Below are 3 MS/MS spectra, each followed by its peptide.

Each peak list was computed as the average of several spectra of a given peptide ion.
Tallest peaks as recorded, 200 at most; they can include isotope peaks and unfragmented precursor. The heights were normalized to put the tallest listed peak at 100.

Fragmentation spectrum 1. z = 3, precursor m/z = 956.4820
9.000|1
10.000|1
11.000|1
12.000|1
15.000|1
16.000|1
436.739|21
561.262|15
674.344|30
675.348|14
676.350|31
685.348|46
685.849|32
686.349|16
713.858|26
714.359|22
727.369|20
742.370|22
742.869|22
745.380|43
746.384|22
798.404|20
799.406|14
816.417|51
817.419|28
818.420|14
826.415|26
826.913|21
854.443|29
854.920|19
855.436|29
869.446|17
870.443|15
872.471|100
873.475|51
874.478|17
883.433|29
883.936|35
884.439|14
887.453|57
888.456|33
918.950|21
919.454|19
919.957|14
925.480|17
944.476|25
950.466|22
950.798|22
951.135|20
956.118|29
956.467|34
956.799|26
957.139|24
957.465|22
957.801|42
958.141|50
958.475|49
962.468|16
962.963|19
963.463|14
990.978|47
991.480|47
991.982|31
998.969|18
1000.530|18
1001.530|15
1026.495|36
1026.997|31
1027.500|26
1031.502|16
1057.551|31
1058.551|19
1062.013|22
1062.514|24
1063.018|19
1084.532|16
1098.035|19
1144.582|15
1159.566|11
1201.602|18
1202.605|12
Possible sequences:
1. MTVTQLAAAGSAGGPAGGPAGSGGAPVSDVSLR (99%)
PTMs: none | Share of listed intensity explained: 87% | Cleavages seen: 19 of 32
Matched peaks: 436.739 [y8++], 561.262 [b5], 674.344 [b6], 675.348 [b6 isotope], 676.350 [y6], 685.348 [y15++], 685.849 [y15++ isotope], 686.349 [y15++ 2nd isotope], 713.858 [y16++], 714.359 [y16++ isotope], 727.369 [b7-H2O], 742.370 [y17++], 742.869 [y17++ isotope], 745.380 [b7], 746.384 [b7 isotope], 798.404 [b8-H2O], 799.406 [b8-H2O isotope], 816.417 [b8], 817.419 [b8 isotope], 818.420 [b8 2nd isotope], 826.415 [y19++], 826.913 [y19++ isotope], 854.920 [y20++], 855.436 [y20++ isotope], 869.446 [b9-H2O], 870.443 [b9-H2O isotope], 872.471 [y8], 873.475 [y8 isotope], 874.478 [y8 2nd isotope], 883.433 [y21++], 883.936 [y21++ isotope], 884.439 [y21++ 2nd isotope], 887.453 [b9], 888.456 [b9 isotope], 918.950 [y22++], 919.454 [y22++ isotope], 919.957 [y22++ 2nd isotope], 944.476 [b10], 950.466 [precursor-H2O+++], 950.798 [precursor-H2O+++ isotope], 951.135 [precursor-H2O+++ 2nd isotope], 956.467 [precursor+++], 956.799 [precursor+++ isotope], 957.139 [precursor+++ 2nd isotope], 957.465 [precursor+++ 3rd isotope], 962.468 [y23++], 962.963 [y23++ isotope], 963.463 [y23++ 2nd isotope], 990.978 [y24++], 991.480 [y24++ isotope], 991.982 [y24++ 2nd isotope], 1000.530 [y10], 1001.530 [y10 isotope], 1026.495 [y25++], 1026.997 [y25++ isotope], 1027.500 [y25++ 2nd isotope], 1031.502 [b11], 1057.551 [y11], 1058.551 [y11 isotope], 1062.013 [y26++], 1062.514 [y26++ isotope], 1063.018 [y26++ 2nd isotope], 1084.532 [b12-H2O], 1144.582 [y12], 1159.566 [b13], 1201.602 [y13], 1202.605 [y13 isotope]

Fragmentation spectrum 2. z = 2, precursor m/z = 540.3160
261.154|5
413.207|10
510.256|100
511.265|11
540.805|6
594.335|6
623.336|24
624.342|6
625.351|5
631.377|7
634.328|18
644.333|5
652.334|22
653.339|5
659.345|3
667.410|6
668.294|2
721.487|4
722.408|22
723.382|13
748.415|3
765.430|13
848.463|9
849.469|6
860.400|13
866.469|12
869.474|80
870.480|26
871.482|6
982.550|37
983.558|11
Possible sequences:
1. PLFVIPHEK (99%)
PTMs: none | Share of listed intensity explained: 70% | Cleavages seen: 6 of 8
Matched peaks: 261.154 [internal LF], 413.207 [y3], 510.256 [y4], 511.265 [y4 isotope], 623.336 [y5], 624.342 [y5 isotope], 625.351 [y5 2nd isotope], 667.410 [b6], 722.408 [y6], 869.474 [y7], 870.480 [y7 isotope], 871.482 [y7 2nd isotope], 982.550 [y8], 983.558 [y8 isotope]

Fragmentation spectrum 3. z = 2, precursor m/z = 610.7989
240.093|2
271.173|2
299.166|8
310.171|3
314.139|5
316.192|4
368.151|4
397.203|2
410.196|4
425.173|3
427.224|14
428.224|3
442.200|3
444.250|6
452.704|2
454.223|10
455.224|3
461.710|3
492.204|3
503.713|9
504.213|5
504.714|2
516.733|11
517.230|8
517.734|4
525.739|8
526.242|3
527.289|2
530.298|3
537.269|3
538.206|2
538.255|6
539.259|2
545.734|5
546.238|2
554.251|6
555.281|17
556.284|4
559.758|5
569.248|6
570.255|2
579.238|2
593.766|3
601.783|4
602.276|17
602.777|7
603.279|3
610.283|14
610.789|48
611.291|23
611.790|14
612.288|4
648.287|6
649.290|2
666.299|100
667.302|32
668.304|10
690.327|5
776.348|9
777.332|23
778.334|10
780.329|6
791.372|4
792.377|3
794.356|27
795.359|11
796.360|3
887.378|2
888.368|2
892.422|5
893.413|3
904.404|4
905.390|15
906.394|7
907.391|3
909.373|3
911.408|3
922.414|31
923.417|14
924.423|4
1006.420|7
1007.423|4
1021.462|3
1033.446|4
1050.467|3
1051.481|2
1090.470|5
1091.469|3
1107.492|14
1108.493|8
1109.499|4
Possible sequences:
1. LGQQQPDGSYK (99%)
PTMs: none | Share of listed intensity explained: 84% | Cleavages seen: 9 of 10
Matched peaks: 271.173 [a3], 299.166 [b3], 310.171 [y2], 314.139 [internal GQQ], 397.203 [y3], 410.196 [b4-NH3], 427.224 [b4], 428.224 [b4 isotope], 442.200 [internal GQQQ], 452.704 [y8-H2O++], 454.223 [y4], 455.224 [y4 isotope], 461.710 [y8++], 516.733 [y9-H2O++], 517.230 [y9-H2O++ isotope], 517.734 [y9-H2O++ 2nd isotope], 525.739 [y9++], 526.242 [y9++ isotope], 527.289 [a5], 537.269 [b5-H2O], 538.255 [b5-NH3], 539.259 [b5-NH3 isotope], 545.734 [y10-NH3++], 546.238 [y10-NH3++ isotope], 554.251 [y10++], 555.281 [b5], 556.284 [b5 isotope], 569.248 [y5], 570.255 [y5 isotope], 601.783 [precursor-H2O++], 602.276 [precursor-NH3++], 602.777 [precursor-NH3++ isotope], 603.279 [precursor-NH3++ 2nd isotope], 610.789 [precursor++], 611.291 [precursor++ isotope], 611.790 [precursor++ 2nd isotope], 612.288 [precursor++ 3rd isotope], 648.287 [y6-H2O], 649.290 [y6-H2O isotope], 666.299 [y6], 667.302 [y6 isotope], 668.304 [y6 2nd isotope], 776.348 [y7-H2O], 777.332 [y7-NH3], 778.334 [y7-NH3 isotope], 794.356 [y7], 795.359 [y7 isotope], 796.360 [y7 2nd isotope], 904.404 [y8-H2O], 905.390 [y8-NH3], 906.394 [y8-NH3 isotope], 907.391 [y8-NH3 2nd isotope], 911.408 [b9], 922.414 [y8], 923.417 [y8 isotope], 924.423 [y8 2nd isotope], 1033.446 [y9-NH3], 1050.467 [y9], 1051.481 [y9 isotope], 1090.470 [y10-NH3], 1091.469 [y10-NH3 isotope], 1107.492 [y10], 1108.493 [y10 isotope], 1109.499 [y10 2nd isotope]

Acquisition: The sample is from Zea mays. Fragmentation technique: CID.